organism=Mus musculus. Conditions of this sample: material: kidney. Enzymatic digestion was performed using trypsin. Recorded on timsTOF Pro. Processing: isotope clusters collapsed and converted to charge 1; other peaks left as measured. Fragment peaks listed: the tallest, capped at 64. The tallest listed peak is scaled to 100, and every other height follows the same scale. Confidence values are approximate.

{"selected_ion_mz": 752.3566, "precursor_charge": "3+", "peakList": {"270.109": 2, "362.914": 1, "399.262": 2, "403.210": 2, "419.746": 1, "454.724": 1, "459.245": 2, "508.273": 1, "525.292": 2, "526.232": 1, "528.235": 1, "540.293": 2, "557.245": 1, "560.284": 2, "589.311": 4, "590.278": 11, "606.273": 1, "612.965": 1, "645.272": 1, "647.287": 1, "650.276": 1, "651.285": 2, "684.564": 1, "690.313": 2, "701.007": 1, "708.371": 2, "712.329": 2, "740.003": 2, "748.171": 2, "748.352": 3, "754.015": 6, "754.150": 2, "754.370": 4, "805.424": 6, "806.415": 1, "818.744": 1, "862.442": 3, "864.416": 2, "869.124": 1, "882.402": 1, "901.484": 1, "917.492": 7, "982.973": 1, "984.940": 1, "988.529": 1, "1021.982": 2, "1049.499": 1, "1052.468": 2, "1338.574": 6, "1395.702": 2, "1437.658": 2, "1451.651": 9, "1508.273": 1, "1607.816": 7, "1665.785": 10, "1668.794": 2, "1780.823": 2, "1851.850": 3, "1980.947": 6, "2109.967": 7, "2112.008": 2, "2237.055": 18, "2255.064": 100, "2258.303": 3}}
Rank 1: GTEDELDKYSEALK[hydroxyisobutyryl]DAQEK, high
Modified residues: hydroxyisobutyrylation on K14
Formula: C95H151N23O40
Theoretical neutral mass: 2254.0489 Da
Mass error: -0.4 ppm
Bond coverage: 9 of 18
Observed mass: 2254.048 Da
Peak identities: 2255.06 is parent, 590.28 is y_5, 1665.79 is b_14, 1451.65 is b_13, 917.49 is y_7, 1338.57 is b_12, 862.44 is y_14^2, 1851.85 is b_16, 1780.82 is b_15, 270.11 is b_3-18, 399.26 is internal ALK[hydroxyisobutyryl], 459.25 is y_7^2, 988.53 is y_8, 645.27 is b_6, 526.23 is b_9^2, 882.40 is b_15-17^2